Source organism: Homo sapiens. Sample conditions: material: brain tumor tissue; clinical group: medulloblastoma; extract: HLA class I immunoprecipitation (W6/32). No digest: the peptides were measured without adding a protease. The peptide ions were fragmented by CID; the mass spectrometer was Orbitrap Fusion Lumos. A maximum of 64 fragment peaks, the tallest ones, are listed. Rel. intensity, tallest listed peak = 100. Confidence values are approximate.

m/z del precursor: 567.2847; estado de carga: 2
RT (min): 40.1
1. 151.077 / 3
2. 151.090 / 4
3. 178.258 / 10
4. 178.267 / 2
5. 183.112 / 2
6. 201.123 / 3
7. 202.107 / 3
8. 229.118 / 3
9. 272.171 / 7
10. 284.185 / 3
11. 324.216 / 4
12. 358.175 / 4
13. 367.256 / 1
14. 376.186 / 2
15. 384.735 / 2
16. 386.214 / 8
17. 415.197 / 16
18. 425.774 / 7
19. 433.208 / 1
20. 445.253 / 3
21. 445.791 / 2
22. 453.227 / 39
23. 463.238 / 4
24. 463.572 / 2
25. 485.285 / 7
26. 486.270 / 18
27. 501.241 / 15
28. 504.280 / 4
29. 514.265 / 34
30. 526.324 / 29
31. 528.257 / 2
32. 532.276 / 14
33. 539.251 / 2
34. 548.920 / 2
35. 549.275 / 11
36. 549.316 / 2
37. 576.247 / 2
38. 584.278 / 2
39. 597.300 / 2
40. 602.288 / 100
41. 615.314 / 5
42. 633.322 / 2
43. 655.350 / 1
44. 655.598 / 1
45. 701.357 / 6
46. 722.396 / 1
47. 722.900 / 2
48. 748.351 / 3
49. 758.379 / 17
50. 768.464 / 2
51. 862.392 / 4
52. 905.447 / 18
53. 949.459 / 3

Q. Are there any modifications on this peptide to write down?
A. No, there is none to report.

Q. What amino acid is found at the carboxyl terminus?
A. R (arginine).

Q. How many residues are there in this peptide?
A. Peptide length = 10 residues.

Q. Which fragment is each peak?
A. y2 +PR (272.171); y3 +N (386.214); y4 +D (501.241); y5 +T (602.288); y6 +V (701.357); y7 +G (758.379); y8 +F (905.447); y8^2+ (453.227); b2 +EV (229.118); b3 +F (376.186); b4 +G (433.208); b5 +V (532.276); b6 +T (633.322); b7 +D (748.351); b8 +N (862.392); y5-18 (584.278); b3-18 (358.175); b4-18 (415.197); b5-18 (514.265); b6-18 (615.314); a2 (201.123); a5 (504.280)

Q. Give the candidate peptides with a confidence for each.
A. EVFGVTDNPR, 99%

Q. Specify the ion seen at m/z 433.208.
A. m/z 433.208, ion b4, the first 4 residues (EVFG), charge 1+.

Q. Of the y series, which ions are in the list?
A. y2, y3, y4, y5, y6, y7 and y8.

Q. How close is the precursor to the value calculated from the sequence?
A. Compared with the calculated m/z (567.2829), the error amounts to +3.1 ppm.